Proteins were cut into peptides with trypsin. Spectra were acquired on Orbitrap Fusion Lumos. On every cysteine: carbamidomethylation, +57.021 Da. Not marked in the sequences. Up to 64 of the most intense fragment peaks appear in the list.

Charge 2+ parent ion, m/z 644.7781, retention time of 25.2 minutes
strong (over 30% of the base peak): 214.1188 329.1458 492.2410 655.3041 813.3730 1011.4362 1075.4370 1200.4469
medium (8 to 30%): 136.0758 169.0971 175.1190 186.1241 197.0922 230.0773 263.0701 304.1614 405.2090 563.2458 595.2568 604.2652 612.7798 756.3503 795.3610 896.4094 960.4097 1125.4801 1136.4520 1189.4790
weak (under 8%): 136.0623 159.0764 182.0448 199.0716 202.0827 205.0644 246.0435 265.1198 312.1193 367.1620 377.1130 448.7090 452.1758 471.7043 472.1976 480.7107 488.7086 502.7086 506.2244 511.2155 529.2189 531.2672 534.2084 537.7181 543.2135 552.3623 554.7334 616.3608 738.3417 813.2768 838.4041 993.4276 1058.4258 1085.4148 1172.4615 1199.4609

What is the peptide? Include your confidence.
VNDM[Oxidation]GTYSTER
Confidence in the match: 0.99

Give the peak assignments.
y1 at 175.1190, y2 at 304.1614, y3 at 405.2090, y4 at 492.2410, y5 at 655.3041, y6 at 756.3503, y7 at 813.3730, y8 at 960.4097, y8 2+ at 480.7107, y9 at 1075.4370, y10 at 1189.4790, b2 at 214.1188, b3 at 329.1458, y6-H2O at 738.3417, y7-H2O at 795.3610, y8-CH4SO at 896.4094, y8-CH4SO 2+ at 448.7090, y8-H2O 2+ at 471.7043, y8-NH3 2+ at 472.1976, y9-CH4SO at 1011.4362, y9-H2O 2+ at 529.2189, y10-CH4SO at 1125.4801, y10-NH3 at 1172.4615, b2-NH3 at 197.0922, b3-NH3 at 312.1193, a2 at 186.1241, p-CH4SO 2+ at 612.7798, internal GT at 159.0764, internal ND-CO at 202.0827, internal M[Oxidation]G at 205.0644, internal ND at 230.0773, internal DM[Oxidation] at 263.0701, internal TY at 265.1198, internal NDM[Oxidation] at 377.1130, Imm-Y at 136.0758